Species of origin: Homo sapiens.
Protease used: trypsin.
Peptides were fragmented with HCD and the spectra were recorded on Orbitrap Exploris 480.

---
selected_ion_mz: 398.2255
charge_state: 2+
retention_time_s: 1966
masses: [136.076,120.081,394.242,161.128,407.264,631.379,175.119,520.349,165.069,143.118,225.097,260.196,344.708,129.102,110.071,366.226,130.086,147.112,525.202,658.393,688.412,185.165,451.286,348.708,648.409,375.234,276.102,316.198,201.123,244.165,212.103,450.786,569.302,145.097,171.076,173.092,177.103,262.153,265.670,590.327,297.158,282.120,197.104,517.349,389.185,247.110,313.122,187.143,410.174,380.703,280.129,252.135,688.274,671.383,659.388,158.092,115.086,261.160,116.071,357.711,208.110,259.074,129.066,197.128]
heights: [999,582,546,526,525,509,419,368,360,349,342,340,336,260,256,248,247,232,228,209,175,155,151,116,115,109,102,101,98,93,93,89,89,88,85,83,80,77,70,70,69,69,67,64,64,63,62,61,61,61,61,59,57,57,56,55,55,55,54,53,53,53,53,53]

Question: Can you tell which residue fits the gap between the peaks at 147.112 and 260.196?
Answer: Peak-to-peak difference 113.084; matches leucine or isoleucine (L/I), residue mass 113.084.

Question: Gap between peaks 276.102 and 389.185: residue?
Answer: Gap 113.083: leucine or isoleucine (L/I), residue mass 113.084.

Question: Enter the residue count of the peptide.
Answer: 7 residues.

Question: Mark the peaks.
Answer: y1 = 147.112, y2 = 260.196, y3 = 407.264, y4 = 520.349, b3 = 276.102, b4 = 389.185, y1-H2O = 129.102, y1-NH3 = 130.086, b3-CH4SO = 212.103, precursor-CH4SO++ = 366.226, immonium F = 120.081

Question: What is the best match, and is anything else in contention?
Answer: GM[+15.9949]AIFLK (95%)